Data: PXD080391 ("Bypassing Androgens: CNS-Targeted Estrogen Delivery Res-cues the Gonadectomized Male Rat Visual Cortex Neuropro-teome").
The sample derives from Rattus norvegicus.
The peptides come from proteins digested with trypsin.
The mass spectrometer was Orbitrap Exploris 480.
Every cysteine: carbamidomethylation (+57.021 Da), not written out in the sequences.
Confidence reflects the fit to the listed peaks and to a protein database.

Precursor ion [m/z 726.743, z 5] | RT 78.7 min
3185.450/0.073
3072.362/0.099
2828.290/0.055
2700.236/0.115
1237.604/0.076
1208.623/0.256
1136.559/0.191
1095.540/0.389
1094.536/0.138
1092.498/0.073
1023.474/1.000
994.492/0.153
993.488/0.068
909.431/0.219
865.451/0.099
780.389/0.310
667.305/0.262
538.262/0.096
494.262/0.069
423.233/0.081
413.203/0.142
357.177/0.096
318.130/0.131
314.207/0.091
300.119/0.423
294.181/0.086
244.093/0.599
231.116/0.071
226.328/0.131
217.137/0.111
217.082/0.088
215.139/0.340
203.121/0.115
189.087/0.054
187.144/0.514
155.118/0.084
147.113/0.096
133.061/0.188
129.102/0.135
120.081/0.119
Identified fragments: 147.113: y1, 1092.498: y9, 2700.236: y23, 2828.290: y24, 3072.362: y26, 3185.450: y27, 215.139: b2, 314.207: b3, 129.102: y1-H2O, 187.144: a2, 357.177: int. QLD
ID: TLVMLDEQGEQLDRVEEGMNHINQDMKEAEK (90%)
Monoisotopic mass: 3628.6807 Da
Explained intensity: 23%
Measured neutral mass: 3628.679 Da
Order taken from the database: T1-L2, D6-E7, G9-I22, N23-E30